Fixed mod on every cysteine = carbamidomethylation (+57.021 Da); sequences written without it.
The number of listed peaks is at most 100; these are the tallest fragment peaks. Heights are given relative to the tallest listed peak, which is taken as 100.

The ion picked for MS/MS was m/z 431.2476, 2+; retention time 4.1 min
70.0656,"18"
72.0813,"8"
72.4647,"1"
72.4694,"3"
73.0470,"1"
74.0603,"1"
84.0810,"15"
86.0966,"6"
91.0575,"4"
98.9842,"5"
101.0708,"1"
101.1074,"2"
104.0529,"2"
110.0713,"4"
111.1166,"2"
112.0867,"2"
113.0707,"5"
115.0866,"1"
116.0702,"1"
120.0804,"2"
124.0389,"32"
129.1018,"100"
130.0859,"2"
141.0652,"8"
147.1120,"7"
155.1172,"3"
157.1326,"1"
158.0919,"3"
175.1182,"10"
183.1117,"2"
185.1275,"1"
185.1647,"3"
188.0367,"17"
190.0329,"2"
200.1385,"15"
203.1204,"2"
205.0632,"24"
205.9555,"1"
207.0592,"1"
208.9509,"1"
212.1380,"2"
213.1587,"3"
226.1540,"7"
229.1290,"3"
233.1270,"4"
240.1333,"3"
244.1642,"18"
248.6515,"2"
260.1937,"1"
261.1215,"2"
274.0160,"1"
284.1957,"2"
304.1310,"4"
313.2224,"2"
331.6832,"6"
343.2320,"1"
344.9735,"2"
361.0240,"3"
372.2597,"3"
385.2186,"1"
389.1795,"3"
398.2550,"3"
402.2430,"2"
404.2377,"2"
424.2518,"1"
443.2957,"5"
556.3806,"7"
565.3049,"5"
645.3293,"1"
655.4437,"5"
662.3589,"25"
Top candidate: AKPYQVR
Conf.: high
Modified residues: none | Mass error: -7.2 ppm | Cleavages seen: 4 of 6 | Protein: YcfA family protein (NITMOv2_3926, A0A0K2GHA0) | Residues: 61-67 | Protein's organism: Nitrospira moscoviensis | Observed mass: 860.481 Da
Annotation: imm. P = 70.0656; imm. V = 72.0813; imm. K-NH3 = 84.0810; imm. Q = 101.0708; imm. K = 101.1074; imm. R-NH3 = 112.0867; y1-NH3 = 158.0919; y1 = 175.1182; b2-NH3 = 183.1117; b2 = 200.1385; y5^2+ = 331.6832; y3-NH3 = 385.2186; int(PYQ) = 389.1795; y3 = 402.2430; y4 = 565.3049; y5-NH3 = 645.3293; y5 = 662.3589
Likely also present: GM(+15.99)VLAKPK/2 at m/z 430.26, with y1 = 147.1120; b2 = 205.0632; y2 = 244.1642; b3 = 304.1310; y3 = 372.2597; y4 = 443.2957; y5 = 556.3806; y6 = 655.4437

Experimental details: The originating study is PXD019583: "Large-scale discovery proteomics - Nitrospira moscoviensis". Sample origin: Nitrospira moscoviensis. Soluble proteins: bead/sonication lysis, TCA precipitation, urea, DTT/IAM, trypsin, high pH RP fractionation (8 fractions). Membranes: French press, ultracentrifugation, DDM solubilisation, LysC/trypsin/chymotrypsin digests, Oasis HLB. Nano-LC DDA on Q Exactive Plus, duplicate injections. Sample conditions: run type: fraction series; strain: M-1; genome: NZ_CP011801.1; material: cells; medium: NOB mineral salts medium with nitrite; setting: membrane bioreactor, steady state; extract: soluble protein fraction, high pH reversed-phase fractionated; fraction: high pH fraction 3. Enzyme: trypsin.